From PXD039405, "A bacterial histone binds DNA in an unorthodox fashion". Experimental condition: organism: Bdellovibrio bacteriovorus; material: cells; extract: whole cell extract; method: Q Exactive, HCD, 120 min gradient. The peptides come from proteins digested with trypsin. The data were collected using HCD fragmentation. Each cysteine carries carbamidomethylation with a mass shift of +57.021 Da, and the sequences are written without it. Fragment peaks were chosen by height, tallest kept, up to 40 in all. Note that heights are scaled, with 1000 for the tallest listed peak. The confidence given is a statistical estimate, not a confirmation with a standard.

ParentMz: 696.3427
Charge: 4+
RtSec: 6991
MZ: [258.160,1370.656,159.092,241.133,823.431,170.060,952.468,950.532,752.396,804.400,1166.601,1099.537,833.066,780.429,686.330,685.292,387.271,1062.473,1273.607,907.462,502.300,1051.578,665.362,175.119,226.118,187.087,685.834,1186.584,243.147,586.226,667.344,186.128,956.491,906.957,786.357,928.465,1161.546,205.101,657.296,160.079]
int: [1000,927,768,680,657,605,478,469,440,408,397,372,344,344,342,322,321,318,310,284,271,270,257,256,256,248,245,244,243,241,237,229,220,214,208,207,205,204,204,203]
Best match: WVGDEFHVTVNKPSSFEASYDLVR
Confidence: 0.99
Modified residues: none
Elemental formula: C127H184N32O39
Calculated monoisotopic mass: 2781.3398 Da
Explained intensity: 57%
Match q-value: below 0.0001
Observed mass: 2781.342 Da
Order not fixed by the main ion series: W1-V2, G3-H7, T9-K12, L22-V23
Peak labels:
159.09,immonium W
175.12,y1
243.15,NK internal
258.16,a2
387.27,y3
502.30,y4
665.36,y5
685.83,y12²⁺
686.33,y12²⁺ isotope
752.40,y6
823.43,y7
833.07,y22³⁺
906.96,y16²⁺
907.46,y16²⁺ isotope
952.47,y8
956.49,y17²⁺
1099.54,y9
1186.58,y10
1273.61,y11
1370.66,y12